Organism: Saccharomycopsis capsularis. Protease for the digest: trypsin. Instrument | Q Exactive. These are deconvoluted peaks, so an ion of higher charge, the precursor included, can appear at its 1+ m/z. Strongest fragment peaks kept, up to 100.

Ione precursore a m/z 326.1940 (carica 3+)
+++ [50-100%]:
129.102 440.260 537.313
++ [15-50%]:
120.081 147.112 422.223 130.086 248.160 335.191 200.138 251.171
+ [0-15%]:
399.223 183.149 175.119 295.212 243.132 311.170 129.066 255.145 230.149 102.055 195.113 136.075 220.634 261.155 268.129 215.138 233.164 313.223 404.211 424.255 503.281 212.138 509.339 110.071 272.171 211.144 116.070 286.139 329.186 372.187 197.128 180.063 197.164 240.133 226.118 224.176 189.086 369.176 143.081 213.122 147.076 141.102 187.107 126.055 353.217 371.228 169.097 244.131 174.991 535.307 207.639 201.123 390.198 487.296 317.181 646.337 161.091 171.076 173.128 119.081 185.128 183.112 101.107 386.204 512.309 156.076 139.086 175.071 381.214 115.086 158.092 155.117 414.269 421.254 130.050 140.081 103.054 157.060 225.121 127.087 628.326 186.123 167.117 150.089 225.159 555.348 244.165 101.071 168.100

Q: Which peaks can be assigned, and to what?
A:
y1: 147.11
y2: 248.16
y3: 335.19
y3^2: 168.10
y4: 422.22
y5: 535.31
b2: 200.14
b3: 313.22
b5: 555.35
y1-H2O: 129.10
y1-NH3: 130.09
y2-H2O: 230.15
y2-NH3^2: 116.07
y3-H2O: 317.18
y4-H2O: 404.21
y6-H2O: 646.34
b2-NH3: 183.11
b3-H2O: 295.21
b4-H2O: 424.26
b4-NH3^2: 213.12
internal KIE-H2O: 353.22
internal KIE: 371.23
K immonium: 101.11
E immonium: 102.06

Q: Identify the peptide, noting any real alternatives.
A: AKIELSSTK (high)

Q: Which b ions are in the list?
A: b2, b3 and b5.

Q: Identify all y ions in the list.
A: y1, y2, y3, y4 and y5.

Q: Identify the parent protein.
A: Hsp70 family ATPase (DASC09_040250, A0AAV5QP65, Saccharomycopsis crataegensis), residues 289 to 297.

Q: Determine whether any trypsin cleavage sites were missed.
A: Yes: after K2 (1 in all).